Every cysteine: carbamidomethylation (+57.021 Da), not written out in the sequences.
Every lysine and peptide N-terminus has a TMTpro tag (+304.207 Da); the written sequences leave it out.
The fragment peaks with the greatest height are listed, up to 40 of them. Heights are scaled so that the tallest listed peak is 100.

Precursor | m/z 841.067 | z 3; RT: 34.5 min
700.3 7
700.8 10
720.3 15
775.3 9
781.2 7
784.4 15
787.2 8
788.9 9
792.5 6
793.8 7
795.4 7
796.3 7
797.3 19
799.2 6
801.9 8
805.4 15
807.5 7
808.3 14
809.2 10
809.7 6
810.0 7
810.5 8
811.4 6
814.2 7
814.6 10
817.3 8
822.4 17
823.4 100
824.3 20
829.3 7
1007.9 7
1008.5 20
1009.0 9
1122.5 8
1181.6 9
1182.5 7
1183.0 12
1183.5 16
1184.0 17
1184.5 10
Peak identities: [(775.3, "y8"), (1008.5, "y21^2"), (808.3, "b5"), (1122.5, "b8")]
Shortlist:
1. SDATEANEPAEQAGAGGSEGGRR | about even
Observed mass: 2520.179 Da

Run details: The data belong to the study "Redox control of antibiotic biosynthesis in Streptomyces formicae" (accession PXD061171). Organism(s): Streptomyces formicae. Conditions of this sample: material: whole-cell biomass; medium: SFM agar; time: 5 days growth. The protein sample was treated with trypsin for digestion. Spectra from Orbitrap Eclipse, fragmentation method CID. Expect fragment mass errors of up to 0.5 m/z.